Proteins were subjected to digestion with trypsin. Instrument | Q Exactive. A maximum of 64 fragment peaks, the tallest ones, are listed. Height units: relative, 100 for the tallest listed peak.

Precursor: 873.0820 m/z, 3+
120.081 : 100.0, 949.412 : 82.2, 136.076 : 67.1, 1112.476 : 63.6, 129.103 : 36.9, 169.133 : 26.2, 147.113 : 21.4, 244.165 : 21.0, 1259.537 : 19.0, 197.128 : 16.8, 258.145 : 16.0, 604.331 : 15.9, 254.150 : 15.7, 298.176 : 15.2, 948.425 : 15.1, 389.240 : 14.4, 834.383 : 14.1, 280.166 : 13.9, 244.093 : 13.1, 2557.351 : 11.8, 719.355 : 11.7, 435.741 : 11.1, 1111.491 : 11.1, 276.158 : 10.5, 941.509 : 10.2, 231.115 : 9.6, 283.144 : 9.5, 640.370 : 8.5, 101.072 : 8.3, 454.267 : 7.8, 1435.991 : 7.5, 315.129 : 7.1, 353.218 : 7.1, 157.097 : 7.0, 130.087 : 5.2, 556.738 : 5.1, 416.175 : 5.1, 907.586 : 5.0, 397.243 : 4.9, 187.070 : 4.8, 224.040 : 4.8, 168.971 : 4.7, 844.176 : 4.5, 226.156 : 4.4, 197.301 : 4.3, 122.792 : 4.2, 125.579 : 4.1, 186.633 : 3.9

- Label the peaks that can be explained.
  m/z 147.11: y1
m/z 276.16: y2
m/z 389.24: y3
m/z 604.33: y5
m/z 719.36: y6
m/z 834.38: y7
m/z 949.41: y8
m/z 1112.48: y9
m/z 556.74: y9++
m/z 1259.54: y10
m/z 157.10: b2
m/z 254.15: b3
m/z 353.22: b4
m/z 454.27: b5
m/z 130.09: y1-NH3
m/z 258.15: y2-H2O
m/z 129.10: a2
m/z 226.16: a3
m/z 169.13: internal VP-CO
m/z 187.07: internal AD
m/z 197.13: internal VP
m/z 244.09: internal DQ
m/z 280.17: internal PVT-H2O
m/z 298.18: internal PVT
m/z 315.13: internal ADQ
m/z 397.24: internal VPVT
m/z 416.18: internal TADQ
m/z 101.07: Imm-Q
m/z 120.08: Imm-F
m/z 136.08: Imm-Y

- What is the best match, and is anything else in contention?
  GVPVTVGSVFTADQFYN(deam)DDSQIEK, firm

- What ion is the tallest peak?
  For m/z 120.081, the assignment is Imm-F: the immonium ion of phenylalanine.

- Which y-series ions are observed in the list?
  y1, y2, y3, y5, y6, y7, y8, y9 and y10.

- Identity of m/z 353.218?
  m/z 353.218 is identified as b4, representing the first 4 residues (GVPV), charge 1+.

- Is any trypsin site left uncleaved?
  Zero.